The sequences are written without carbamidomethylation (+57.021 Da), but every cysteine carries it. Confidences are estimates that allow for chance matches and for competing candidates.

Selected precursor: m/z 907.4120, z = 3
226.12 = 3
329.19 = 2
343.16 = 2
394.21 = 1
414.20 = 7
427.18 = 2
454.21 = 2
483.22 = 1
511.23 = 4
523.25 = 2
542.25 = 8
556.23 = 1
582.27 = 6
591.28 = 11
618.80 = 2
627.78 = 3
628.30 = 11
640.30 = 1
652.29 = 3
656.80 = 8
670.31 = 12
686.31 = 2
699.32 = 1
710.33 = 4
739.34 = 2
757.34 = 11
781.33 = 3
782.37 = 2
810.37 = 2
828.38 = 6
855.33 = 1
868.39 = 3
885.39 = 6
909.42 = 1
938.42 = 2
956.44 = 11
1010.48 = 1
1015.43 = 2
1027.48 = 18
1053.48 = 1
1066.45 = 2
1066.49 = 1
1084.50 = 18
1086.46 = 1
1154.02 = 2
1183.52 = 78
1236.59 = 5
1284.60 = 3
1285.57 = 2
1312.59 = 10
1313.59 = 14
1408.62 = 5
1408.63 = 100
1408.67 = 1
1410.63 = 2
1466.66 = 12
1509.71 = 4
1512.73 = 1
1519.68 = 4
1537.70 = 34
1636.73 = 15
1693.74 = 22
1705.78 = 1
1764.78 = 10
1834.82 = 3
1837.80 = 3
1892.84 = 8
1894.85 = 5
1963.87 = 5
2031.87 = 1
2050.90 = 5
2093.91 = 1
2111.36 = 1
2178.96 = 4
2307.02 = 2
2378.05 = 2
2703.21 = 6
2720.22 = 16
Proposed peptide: AAEAAQQSAGAAGPMPGAPAEEEPSDGPR
Estimated confidence: 0.99
Calculated mass: 2719.2144 Da; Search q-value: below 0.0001; From protein: Chaperone protein DnaK (dnaK, B2UKV6); Protein positions: 598-626; Taxon: Akkermansia muciniphila; Residues the ladder does not order: A1-A4, P14-M15, P16-G17, P24-D26, G27-R29
Peak identities: y14 (1408.63), y11 (1183.52), b18 (1537.70), y17 (1693.74), b13 (1084.50), b12 (1027.48), precursor (2720.22), y16 (1636.73), b15 iso1 (1313.59), b7 (670.31), b17 (1466.66), y6 (628.30), b11 (956.44), b8 (757.34), b15 (1312.59), y18 (1764.78), b6 (542.25), y20 (1892.84), b5 (414.20), b10 (885.39), b9 (828.38), b22 (1963.87), y22 (2050.90), y23 (2178.96), a18 (1509.71), b18-H2O (1519.68), y12²⁺ (627.78), b21 (1834.82), a15 (1284.60), b7-H2O (652.29), int(AGP) (226.12), y9 (1015.43), b4 (343.16), y25 (2378.05), int(PGAPAE) (523.25), b9-H2O (810.37), y24 (2307.02), y24²⁺ (1154.02), int(PMPGA) (454.21), b8-H2O (739.34), y3 (329.19), b11-H2O (938.42), int(PAEE) (427.18), b20 (1705.78), b13-H2O (1066.49), y10 (1086.46)

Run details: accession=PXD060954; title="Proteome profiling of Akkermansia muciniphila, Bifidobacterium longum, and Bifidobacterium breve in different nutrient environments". Biological source: Akkermansia muciniphila ATCC BAA-835. Conditions of this sample: strain: ATCC BAA-835; treatment: monoculture; medium: BHI base medium; material: cell pellet; time: 24 h. The proteins were cleaved with trypsin. The mass spectrometer used for acquisition was timsTOF Pro.